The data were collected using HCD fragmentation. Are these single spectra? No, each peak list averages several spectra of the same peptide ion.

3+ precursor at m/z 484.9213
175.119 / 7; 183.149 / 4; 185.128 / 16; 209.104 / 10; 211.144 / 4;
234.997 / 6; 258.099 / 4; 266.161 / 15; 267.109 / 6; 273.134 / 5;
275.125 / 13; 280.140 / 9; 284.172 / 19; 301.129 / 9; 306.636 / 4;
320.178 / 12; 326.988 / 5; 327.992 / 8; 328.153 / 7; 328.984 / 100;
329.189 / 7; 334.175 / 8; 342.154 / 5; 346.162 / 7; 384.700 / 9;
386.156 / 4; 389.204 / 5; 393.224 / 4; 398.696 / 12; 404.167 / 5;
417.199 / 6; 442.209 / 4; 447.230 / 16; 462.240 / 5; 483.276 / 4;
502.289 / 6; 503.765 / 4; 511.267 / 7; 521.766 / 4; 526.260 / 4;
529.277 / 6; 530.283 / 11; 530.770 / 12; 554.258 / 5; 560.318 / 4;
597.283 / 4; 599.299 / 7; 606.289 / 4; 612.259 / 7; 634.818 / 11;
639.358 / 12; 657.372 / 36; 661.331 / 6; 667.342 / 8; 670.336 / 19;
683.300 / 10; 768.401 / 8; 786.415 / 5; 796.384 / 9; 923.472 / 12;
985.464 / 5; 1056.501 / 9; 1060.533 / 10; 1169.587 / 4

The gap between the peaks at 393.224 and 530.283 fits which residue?
The spacing comes out at 137.059. That corresponds to histidine (H), residue mass 137.059.

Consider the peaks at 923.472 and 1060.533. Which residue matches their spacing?
For a gap of 137.061, the match is histidine (H), with residue mass 137.059.

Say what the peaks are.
{"y5": 657.372, "y11++": 670.336, "y2": 284.172, "b2": 185.128, "y3": 447.230, "y2-H2O": 266.161, "int HH": 275.125, "y7": 923.472, "b7++": 398.696, "y8++": 530.770, "y10++": 634.818, "b5": 530.283, "int AH": 209.104, "y8": 1060.533, "int YH": 301.129, "b7": 796.384, "int AAH": 280.140, "b6++": 334.175, "y6-H2O": 768.401, "b6": 667.342, "y9++": 599.299, "int PLYH": 511.267, "int AHH": 346.162, "y5++": 329.189, "a5": 502.289, "int HE": 267.109, "y11-H2O++": 661.331, "int AAHH": 417.199, "y7++": 462.240, "y6": 786.415, "int YH-CO": 273.134, "int HHE": 404.167, "b10": 1169.587, "int PL": 211.144, "b4": 393.224, "int PL-CO": 183.149, "b9++": 503.765, "y8-H2O++": 521.766, "y4": 560.318, "int HHE-H2O": 386.156}

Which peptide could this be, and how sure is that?
- LAAHHHEPLYHK (0.99)

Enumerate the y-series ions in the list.
y2, y3, y4, y5, y6, y7, y8, y9, y10 and y11.

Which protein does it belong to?
Amino-acid acetyltransferase (argA, P0A6C5), residues 73 to 84.